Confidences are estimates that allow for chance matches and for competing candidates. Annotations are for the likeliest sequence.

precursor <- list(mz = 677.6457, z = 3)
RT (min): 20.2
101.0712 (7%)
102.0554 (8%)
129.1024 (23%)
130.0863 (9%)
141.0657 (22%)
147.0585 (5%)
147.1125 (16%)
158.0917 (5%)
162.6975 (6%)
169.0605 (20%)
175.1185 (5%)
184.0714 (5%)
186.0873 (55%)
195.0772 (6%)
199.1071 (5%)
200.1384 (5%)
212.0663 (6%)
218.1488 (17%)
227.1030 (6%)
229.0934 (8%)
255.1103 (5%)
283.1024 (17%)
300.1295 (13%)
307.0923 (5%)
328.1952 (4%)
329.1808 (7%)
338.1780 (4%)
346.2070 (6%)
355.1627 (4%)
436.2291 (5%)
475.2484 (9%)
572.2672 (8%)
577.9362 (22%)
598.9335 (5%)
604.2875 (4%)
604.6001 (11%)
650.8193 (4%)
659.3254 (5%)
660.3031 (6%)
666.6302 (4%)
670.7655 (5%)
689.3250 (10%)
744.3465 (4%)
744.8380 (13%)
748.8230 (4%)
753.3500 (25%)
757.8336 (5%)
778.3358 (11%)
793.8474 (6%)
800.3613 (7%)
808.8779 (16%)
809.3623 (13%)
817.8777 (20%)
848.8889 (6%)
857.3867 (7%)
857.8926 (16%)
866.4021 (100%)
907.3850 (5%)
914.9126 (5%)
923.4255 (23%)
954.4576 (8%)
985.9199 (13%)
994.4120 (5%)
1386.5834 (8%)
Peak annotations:
147.1125	y1 +K
218.1488	y2 +A
346.2070	y3 +Q
475.2484	y4 +E
604.2875	y5 +E
778.3358	y6 +C[+71.0371]
907.3850	y7 +E
994.4120	y8 +S
689.3250	y11^2 +NRL
753.3500	y12^2 +Q
817.8777	y13^2 +E
866.4021	y14^2 +P
577.9362	y14^3
923.4255	y15^2 +N
186.0873	b2 +AN
300.1295	b3 +N
129.1024	y1-H2O
130.0863	y1-NH3
200.1384	y2-H2O
328.1952	y3-H2O
329.1808	y3-NH3
744.3465	y12-H2O^2
744.8380	y12-NH3^2
808.8779	y13-H2O^2
809.3623	y13-NH3^2
857.3867	y14-H2O^2
857.8926	y14-NH3^2
914.9126	y15-NH3^2
169.0605	b2-NH3
283.1024	b3-NH3
158.0917	a2
199.1071	internal PE-CO
227.1030	internal PE
229.0934	internal NN
355.1627	internal PEQ
101.0712	imm(Q)
102.0554	imm(E)
Proposed peptide: ANNPEQNRLSEC[+71.0371]EEQAK
Confidence in the match: 90%
Modified residues: propionamide on C12; Theoretical neutral mass: 2029.9123 Da; Precursor error: +1.4 ppm; Backbone bonds with an ion: 13 of 16; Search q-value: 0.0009; Organism: Homo sapiens; Measured neutral mass: 2029.915 Da; Residues the ladder does not order: A1-N2, N7-L9

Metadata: Organism of origin: Homo sapiens. The sample: treatment: untreated. Protease: trypsin. Fragmentation by HCD; spectra measured on Orbitrap Exploris 240.